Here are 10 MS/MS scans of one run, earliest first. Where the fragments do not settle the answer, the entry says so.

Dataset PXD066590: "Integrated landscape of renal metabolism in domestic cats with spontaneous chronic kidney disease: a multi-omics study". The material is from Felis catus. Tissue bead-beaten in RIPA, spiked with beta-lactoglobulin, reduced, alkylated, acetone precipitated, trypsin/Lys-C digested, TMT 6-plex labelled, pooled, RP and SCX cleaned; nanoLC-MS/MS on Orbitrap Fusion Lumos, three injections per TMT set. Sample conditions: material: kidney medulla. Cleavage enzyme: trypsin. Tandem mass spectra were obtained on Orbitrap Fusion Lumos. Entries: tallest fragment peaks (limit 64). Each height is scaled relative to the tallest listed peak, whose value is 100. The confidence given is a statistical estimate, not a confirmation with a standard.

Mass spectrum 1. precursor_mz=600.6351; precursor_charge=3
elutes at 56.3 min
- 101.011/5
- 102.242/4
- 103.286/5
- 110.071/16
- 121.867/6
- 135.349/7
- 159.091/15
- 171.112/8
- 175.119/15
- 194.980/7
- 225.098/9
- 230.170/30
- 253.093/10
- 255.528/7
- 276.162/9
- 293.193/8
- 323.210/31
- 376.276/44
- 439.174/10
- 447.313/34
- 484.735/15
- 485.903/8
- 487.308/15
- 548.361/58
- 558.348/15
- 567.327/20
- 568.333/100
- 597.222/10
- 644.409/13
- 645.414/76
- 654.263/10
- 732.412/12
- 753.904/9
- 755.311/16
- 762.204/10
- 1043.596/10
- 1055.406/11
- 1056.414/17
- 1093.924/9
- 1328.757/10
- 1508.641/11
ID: WDHSQTWDVPTAK(+229.16)
Estimated confidence: confident
Modified residues: a TMT 6/10/11-plex tag on K13
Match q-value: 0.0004
Measured neutral mass: 1798.883 Da
Peak assignments: 110.071 immonium H, 159.091 immonium W, 225.098 int(HS), 230.170 whole tag, 253.093 int(DH), 323.210 y4++, 376.276 y1, 439.174 b3, 447.313 y2, 548.361 y3, 645.414 y4, 654.263 b5, 755.311 b6, 1056.414 b8

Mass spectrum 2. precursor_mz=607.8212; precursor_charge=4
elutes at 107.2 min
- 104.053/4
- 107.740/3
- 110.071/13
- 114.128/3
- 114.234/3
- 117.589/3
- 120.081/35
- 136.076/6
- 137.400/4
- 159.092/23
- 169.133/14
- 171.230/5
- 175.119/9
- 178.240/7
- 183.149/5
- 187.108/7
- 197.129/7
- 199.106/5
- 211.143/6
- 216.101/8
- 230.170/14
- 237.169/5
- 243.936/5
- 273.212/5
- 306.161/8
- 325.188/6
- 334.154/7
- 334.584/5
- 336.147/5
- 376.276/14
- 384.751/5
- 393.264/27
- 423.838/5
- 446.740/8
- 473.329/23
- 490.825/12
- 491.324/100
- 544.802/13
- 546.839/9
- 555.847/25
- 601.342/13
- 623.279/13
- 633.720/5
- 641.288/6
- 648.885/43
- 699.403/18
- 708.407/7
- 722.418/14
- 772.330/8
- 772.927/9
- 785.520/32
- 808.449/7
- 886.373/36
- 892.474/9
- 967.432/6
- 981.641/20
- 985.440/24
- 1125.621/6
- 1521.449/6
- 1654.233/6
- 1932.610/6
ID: DVTHSTMNVFWEPVPGK(+229.16)VR
Estimated confidence: confident
Modified residues: a TMT 6/10/11-plex tag on K17
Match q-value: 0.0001
Measured neutral mass: 2427.256 Da
Peak assignments: 104.053 immonium M, 110.071 immonium H, 120.081 immonium F, 159.092 immonium W, 169.133 int(PV-CO), 175.119 y1, 187.108 a2, 197.129 int(PV), 230.170 whole tag, 306.161 int(FW-CO), 334.154 int(FW), 384.751 y5-NH3++, 393.264 y5++, 491.324 y7++, 546.839 y8-H2O++, 555.847 y8++, 623.279 b6-H2O, 641.288 b6, 648.885 y9++, 722.418 y10++, 772.330 b7, 785.520 y5, 886.373 b8, 967.432 b9-H2O, 981.641 y7, 985.440 b9

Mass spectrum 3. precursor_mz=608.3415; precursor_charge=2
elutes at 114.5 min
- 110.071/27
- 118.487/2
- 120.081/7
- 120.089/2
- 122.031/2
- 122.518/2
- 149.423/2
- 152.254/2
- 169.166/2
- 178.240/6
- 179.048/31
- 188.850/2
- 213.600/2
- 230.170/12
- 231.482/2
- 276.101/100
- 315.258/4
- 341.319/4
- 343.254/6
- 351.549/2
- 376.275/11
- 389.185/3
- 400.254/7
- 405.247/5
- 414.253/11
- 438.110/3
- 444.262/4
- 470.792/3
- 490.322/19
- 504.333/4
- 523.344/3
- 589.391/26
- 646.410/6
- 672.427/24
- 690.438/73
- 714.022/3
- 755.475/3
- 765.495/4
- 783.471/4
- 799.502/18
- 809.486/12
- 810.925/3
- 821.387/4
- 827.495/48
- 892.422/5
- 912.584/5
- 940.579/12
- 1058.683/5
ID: (+229.16)-LFVTHIPC(+57.02)
Estimated confidence: confident
Modified residues: a TMT 6/10/11-plex tag on the N-terminus and carbamidomethylation on C8
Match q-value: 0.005
Measured neutral mass: 1214.668 Da
Peak assignments: 110.071 immonium H, 120.081 immonium F, 179.048 y1, 230.170 whole tag, 276.101 y2, 315.258 a1, 343.254 b1, 389.185 y3, 405.247 b5-H2O++, 414.253 b5++, 470.792 b6++, 490.322 b2, 589.391 b3, 672.427 b4-H2O, 690.438 b4, 799.502 a5, 809.486 b5-H2O, 827.495 b5, 912.584 a6, 940.579 b6

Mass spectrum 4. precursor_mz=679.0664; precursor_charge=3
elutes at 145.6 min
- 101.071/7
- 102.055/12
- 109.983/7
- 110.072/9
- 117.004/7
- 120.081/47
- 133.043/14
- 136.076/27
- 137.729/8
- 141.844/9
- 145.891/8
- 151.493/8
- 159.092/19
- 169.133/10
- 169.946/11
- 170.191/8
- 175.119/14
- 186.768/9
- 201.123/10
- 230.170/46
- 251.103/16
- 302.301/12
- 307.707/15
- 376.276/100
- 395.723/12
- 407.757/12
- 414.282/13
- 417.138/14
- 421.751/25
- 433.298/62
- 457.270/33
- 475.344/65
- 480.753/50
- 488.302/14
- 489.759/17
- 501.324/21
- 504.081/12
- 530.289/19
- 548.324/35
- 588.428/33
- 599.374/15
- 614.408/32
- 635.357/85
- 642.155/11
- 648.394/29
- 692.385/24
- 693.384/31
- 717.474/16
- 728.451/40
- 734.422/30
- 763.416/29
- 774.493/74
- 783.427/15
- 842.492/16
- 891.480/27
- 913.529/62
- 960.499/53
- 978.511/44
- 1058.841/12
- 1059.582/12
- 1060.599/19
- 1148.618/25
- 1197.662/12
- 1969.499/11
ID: (+229.16)-ASLINNAFQLVSN(+0.98)GK(+229.16)
Estimated confidence: fairly confident
Modified residues: a TMT 6/10/11-plex tag on the N-terminus, deamidation on N13 and a TMT 6/10/11-plex tag on K15
Measured neutral mass: 2034.177 Da
Peak assignments: 101.071 immonium Q, 120.081 immonium F, 230.170 whole tag, 376.276 y1, 433.298 y2, 501.324 b3, 548.324 y3, 614.408 b4, 635.357 y4, 728.451 b5, 734.422 y5, 842.492 b6, 913.529 b7, 1060.599 b8

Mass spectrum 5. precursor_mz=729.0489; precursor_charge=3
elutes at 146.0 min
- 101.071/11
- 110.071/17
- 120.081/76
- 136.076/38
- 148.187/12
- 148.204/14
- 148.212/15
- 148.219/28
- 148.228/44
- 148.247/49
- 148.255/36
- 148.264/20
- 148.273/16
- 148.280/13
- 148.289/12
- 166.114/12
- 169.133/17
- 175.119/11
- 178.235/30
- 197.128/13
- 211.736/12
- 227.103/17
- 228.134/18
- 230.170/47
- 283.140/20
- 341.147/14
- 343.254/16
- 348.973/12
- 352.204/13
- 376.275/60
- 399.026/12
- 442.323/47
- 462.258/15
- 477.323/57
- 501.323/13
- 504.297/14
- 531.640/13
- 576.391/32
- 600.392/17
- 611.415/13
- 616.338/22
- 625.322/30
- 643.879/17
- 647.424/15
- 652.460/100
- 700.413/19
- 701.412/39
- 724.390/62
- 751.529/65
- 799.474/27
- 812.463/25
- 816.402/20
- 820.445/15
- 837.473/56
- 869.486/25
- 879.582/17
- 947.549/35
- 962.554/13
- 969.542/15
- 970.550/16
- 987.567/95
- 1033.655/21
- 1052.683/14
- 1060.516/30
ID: (+229.16)-TMYVLPFSM(+15.99)GPVGSPLSR at M+1
Estimated confidence: leaning
Measured neutral mass: 2184.125 Da (M+1 peak)
Peak assignments: 120.081 immonium F, 136.076 immonium Y, 175.119 y1, 228.134 y4-NH3++, 230.170 whole tag, 462.258 b2, 616.338 y6, 625.322 b3, 724.390 b4, 812.463 y8, 837.473 b5, 869.486 y9

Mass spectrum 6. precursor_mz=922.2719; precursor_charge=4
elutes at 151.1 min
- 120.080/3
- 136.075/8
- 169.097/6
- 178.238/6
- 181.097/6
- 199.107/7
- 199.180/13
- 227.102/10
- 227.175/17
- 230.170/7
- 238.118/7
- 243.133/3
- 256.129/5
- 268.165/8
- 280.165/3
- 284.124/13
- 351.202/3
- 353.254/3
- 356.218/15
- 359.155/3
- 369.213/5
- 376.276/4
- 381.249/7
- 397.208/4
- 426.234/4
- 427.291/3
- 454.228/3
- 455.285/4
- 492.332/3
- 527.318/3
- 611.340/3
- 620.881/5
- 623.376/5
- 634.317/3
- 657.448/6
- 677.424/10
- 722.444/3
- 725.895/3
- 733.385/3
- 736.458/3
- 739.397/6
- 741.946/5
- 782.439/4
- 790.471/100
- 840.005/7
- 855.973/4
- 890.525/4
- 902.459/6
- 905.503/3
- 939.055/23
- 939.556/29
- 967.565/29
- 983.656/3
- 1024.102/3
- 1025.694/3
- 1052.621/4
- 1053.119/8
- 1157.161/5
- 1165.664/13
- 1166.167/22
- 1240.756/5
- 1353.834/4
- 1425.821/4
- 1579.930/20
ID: LLEVPAVLTEQYPEGLGPTVPELGAEGLRPLAK(+229.16)
Estimated confidence: confident
Modified residues: a TMT 6/10/11-plex tag on K33
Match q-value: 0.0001
Measured neutral mass: 3685.058 Da
Peak assignments: 136.075 immonium Y, 169.097 int(PA), 181.097 int(PT-H2O), 199.107 int(PT), 199.180 a2, 227.102 int(PE), 227.175 b2, 230.170 whole tag, 238.118 int(GPT-H2O), 243.133 int(LE), 256.129 int(GPT), 268.165 int(VPA), 284.124 int(PEG), 356.218 b3, 359.155 int(TEQ), 369.213 int(LGPT), 376.276 y1, 381.249 int(PAVL), 397.208 int(EVPA), 427.291 a4, 454.228 int(PEGLG), 455.285 b4, 492.332 y7++, 527.318 y13+++, 611.340 int(PAVLTE), 620.881 y10++, 623.376 b6, 657.448 y4, 677.424 y11++, 722.444 b7, 741.946 y12++, 790.471 y13++, 840.005 y14++, 890.525 y15++, 939.055 y16++, 939.556 y16++ isotope, 967.565 y17++, 983.656 y7, 1024.102 y18++, 1052.621 y19++, 1053.119 y19++ isotope, 1157.161 y21-NH3++, 1165.664 y21++, 1166.167 y21++ isotope, 1240.756 y10, 1353.834 y11, 1579.930 y13

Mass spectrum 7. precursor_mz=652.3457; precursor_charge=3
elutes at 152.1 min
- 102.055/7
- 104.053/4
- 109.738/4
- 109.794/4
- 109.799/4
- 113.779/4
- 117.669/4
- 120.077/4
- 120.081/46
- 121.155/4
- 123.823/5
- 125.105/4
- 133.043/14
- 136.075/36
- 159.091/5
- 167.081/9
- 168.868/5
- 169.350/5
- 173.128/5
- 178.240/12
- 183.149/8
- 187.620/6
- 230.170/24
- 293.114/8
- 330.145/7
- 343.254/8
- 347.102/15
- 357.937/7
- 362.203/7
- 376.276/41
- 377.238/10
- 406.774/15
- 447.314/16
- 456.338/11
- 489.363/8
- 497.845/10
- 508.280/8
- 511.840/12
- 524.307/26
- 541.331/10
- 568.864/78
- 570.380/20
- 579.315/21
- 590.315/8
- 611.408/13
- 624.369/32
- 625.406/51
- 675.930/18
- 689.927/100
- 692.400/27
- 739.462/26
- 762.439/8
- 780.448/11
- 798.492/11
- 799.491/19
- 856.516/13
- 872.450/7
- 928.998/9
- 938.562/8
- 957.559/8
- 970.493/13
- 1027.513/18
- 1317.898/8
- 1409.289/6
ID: (+229.16)-MFAIYDGFEGFAK(+229.16) at M+1
Estimated confidence: confident
Modified residues: a TMT 6/10/11-plex tag on the N-terminus and a TMT 6/10/11-plex tag on K13
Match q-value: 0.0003
Measured neutral mass: 1954.015 Da (M+1 peak)
Peak assignments: 102.055 immonium E, 104.053 immonium M, 120.081 immonium F, 136.075 immonium Y, 230.170 whole tag, 376.276 y1, 447.314 y2, 508.280 b2, 579.315 b3, 692.400 b4, 762.439 y5-H2O, 780.448 y5, 970.493 b6, 1027.513 b7

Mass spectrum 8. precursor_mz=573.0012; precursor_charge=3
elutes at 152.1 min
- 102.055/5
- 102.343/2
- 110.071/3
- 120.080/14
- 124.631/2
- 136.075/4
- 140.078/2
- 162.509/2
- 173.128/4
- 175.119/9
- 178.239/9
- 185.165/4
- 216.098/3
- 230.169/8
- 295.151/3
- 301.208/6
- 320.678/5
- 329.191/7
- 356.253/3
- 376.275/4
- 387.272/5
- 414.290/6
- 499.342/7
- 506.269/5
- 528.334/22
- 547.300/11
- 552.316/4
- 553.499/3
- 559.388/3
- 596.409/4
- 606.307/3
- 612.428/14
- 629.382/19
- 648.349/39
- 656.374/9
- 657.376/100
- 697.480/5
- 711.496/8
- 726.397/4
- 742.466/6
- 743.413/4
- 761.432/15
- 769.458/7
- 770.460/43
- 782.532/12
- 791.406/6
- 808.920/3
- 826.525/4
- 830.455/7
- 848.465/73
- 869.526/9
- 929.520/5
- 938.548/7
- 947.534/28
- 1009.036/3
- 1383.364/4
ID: (+229.16)-ALNELVSLTC(+57.02)LVR
Estimated confidence: confident
Modified residues: a TMT 6/10/11-plex tag on the N-terminus and carbamidomethylation on C10
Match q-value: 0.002
Measured neutral mass: 1715.982 Da
Peak assignments: 102.055 immonium E, 175.119 y1, 230.169 whole tag, 301.208 b1, 387.272 y3, 414.290 b2, 528.334 b3, 547.300 y4, 629.382 a4, 648.349 y5, 657.376 b4, 742.466 a5, 761.432 y6, 770.460 b5, 830.455 y7-H2O, 848.465 y7, 869.526 b6, 929.520 y8-H2O, 938.548 b7-H2O, 947.534 y8

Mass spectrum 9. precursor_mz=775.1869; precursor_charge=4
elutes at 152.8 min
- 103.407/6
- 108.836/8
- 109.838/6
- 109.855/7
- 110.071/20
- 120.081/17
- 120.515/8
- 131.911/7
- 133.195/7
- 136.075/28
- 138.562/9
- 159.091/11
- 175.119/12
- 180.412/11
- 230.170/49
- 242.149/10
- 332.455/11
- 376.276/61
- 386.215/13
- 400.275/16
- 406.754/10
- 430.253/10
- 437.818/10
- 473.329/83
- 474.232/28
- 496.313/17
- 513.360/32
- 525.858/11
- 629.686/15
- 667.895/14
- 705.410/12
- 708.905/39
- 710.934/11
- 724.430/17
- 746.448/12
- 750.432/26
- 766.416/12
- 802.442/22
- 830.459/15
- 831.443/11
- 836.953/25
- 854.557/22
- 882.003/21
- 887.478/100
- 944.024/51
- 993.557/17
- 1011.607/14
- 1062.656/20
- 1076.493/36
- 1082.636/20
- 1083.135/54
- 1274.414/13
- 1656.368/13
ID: (+229.16)-LVEGILHAPEAGWGNLVYVVNYPK(+229.16) at M+1
Estimated confidence: fairly confident
Modified residues: a TMT 6/10/11-plex tag on the N-terminus and a TMT 6/10/11-plex tag on K24
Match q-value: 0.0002
Measured neutral mass: 3096.718 Da (M+1 peak)
Peak assignments: 110.071 immonium H, 136.075 immonium Y, 159.091 immonium W, 230.170 whole tag, 376.276 y1, 473.329 y2, 474.232 int(VNYP), 496.313 b7++, 708.905 b12++, 750.432 y4, 830.459 b14++, 854.557 b6, 887.478 b15++, 944.024 b16++, 993.557 b17++, 1062.656 b8

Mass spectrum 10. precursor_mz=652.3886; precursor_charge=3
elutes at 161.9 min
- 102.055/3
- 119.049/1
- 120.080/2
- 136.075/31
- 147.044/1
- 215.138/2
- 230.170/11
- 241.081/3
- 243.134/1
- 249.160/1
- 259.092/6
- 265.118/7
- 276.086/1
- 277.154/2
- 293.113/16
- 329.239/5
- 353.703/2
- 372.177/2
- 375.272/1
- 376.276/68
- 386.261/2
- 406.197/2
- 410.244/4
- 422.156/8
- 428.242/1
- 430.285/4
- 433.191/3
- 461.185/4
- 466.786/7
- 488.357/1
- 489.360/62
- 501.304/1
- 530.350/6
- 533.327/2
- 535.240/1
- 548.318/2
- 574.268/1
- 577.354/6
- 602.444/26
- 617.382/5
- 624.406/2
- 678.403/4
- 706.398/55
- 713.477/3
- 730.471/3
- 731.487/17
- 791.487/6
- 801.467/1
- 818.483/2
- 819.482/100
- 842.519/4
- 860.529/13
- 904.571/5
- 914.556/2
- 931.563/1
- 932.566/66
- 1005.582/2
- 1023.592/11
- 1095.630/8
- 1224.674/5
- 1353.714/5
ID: (+229.16)-VTFELLYEELLK(+229.16)
Estimated confidence: leaning
Measured neutral mass: 1954.144 Da
Peak assignments: 102.055 immonium E, 120.080 immonium F, 136.075 immonium Y, 215.138 int(EL-CO), 230.170 whole tag, 241.081 int(EE-H2O), 243.134 int(EL), 249.160 int(LY-CO), 259.092 int(EE), 265.118 int(YE-CO), 277.154 int(LY), 293.113 int(YE), 329.239 b1, 372.177 int(EEL), 376.276 y1, 406.197 int(LYE), 422.156 int(YEE), 430.285 b2, 489.360 y2, 535.240 int(LYEE), 577.354 b3, 602.444 y3, 678.403 a4, 706.398 b4, 713.477 y4-H2O, 731.487 y4, 791.487 a5, 801.467 b5-H2O, 819.482 b5, 842.519 y5-H2O, 860.529 y5, 904.571 a6, 914.556 b6-H2O, 932.566 b6, 1005.582 y6-H2O, 1023.592 y6, 1095.630 b7, 1224.674 b8, 1353.714 b9